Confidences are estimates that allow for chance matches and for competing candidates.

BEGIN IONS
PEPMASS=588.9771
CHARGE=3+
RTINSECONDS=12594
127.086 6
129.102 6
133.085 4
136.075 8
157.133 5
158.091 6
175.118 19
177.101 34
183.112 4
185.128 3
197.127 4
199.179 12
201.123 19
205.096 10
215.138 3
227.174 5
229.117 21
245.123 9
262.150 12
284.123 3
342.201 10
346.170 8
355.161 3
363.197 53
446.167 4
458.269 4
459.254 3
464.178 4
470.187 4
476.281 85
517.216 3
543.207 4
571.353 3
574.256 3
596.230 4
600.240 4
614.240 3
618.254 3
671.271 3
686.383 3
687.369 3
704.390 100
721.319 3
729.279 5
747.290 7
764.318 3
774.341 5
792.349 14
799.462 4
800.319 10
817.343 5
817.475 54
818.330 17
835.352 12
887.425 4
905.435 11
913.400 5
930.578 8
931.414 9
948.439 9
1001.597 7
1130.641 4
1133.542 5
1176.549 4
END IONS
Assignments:
* 157.133 = int. AI-CO
* 158.091 = y1-NH3
* 175.118 = y1
* 177.101 = int. FG-CO
* 185.128 = int. AI
* 197.127 = int. IT-H2O
* 199.179 = int. IL-CO
* 201.123 = int. LD-CO
* 205.096 = int. FG
* 215.138 = int. IT
* 227.174 = int. IL
* 229.117 = int. LD
* 245.123 = y2-NH3
* 262.150 = y2
* 342.201 = int. ILD
* 346.170 = y3-NH3
* 363.197 = y3
* 458.269 = y4-H2O
* 459.254 = y4-NH3
* 476.281 = y4
* 571.353 = y5-H2O
* 618.254 = b6-NH3
* 686.383 = y6-H2O
* 687.369 = y6-NH3
* 704.390 = y6
* 747.290 = b7-NH3
* 764.318 = b7
* 799.462 = y7-H2O
* 817.343 = b8-H2O
* 817.475 = y7
* 818.330 = b8-NH3
* 835.352 = b8
* 931.414 = b9-NH3
* 948.439 = b9
* 1001.597 = y9
* 1130.641 = y10
* 1176.549 = b11
Possible sequences:
1. [Carbamyl]-GFGSDKEAILDIITSR 55%
2. GFGSDK[Carbamyl]EAILDIITSR 45%
Protein: Annexin A6 (ANXA6, P08133); Residues: 35-50

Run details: Organism(s): Homo sapiens. Conditions of this sample: material: saphenous vein tissue; clinical group: normal saphenous vein; extract: 0.5 M NaCl extract. Protease: trypsin. Fragment ions were generated by HCD.